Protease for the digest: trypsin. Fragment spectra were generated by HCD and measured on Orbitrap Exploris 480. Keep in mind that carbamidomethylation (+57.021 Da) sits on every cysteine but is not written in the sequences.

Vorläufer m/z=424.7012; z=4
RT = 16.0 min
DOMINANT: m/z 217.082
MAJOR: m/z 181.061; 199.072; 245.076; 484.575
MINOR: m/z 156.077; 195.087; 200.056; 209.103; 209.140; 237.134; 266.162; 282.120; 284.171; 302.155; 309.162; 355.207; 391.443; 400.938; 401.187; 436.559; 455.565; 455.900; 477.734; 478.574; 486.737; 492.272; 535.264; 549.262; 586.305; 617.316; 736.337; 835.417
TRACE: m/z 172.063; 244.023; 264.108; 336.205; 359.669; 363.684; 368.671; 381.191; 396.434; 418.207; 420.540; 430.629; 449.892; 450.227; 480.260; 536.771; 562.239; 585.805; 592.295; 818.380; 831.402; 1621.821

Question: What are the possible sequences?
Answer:
1) DESGHVVHVDEHAHK, 99%

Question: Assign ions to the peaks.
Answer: 284.171 -> y2, 355.207 -> y3, 492.272 -> y4, 736.337 -> y6, 368.671 -> y6++, 418.207 -> y7++, 486.737 -> y8++, 585.805 -> y10++, 436.559 -> y11+++, 455.565 -> y12+++, 484.575 -> y13+++, 363.684 -> y13++++, 245.076 -> b2, 266.162 -> y2-H2O, 302.155 -> y5-H2O++, 359.669 -> y6-H2O++, 818.380 -> y7-NH3, 477.734 -> y8-H2O++, 217.082 -> a2, 195.087 -> int(GH), 209.103 -> int(HA), 209.140 -> int(HV-CO), 237.134 -> int(HV), 264.108 -> int(SGH-H2O), 282.120 -> int(SGH), 336.205 -> int(HVV), 455.900 -> y12+++ isotope